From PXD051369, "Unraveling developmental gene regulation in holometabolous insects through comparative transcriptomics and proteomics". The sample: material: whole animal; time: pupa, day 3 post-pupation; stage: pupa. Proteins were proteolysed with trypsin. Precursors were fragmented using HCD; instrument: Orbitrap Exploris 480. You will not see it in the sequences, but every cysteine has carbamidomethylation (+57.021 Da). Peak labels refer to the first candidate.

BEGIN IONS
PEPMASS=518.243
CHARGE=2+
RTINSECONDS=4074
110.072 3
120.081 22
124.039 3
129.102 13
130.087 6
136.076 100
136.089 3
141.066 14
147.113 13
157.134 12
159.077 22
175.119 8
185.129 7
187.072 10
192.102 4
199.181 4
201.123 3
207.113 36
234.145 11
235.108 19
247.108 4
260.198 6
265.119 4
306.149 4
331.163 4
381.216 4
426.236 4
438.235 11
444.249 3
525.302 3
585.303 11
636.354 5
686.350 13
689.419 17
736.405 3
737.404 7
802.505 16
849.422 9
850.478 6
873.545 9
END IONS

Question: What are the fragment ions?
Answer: imm Y = 136.076, internal FS-CO = 207.113, a2 = 159.077, imm F = 120.081, internal FS = 235.108, y1 = 147.113, y6 = 686.350, y1-H2O = 129.102, y5 = 585.303, y4 = 438.235, y2 = 234.145, b2 = 187.072, y7 = 849.422, y1-NH3 = 130.087, y3 = 381.216, internal YT-H2O = 247.108, internal YT = 265.119

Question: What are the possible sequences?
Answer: {"GEYTFGFSK": "99%"}

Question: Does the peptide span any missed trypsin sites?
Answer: There are none.

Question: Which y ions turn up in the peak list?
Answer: y1, y2, y3, y4, y5, y6 and y7.

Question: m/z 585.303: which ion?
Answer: At m/z 585.303 the ion is y5, which denotes the last 5 residues (FGFSK), charge 1+.

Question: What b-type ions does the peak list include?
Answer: b2.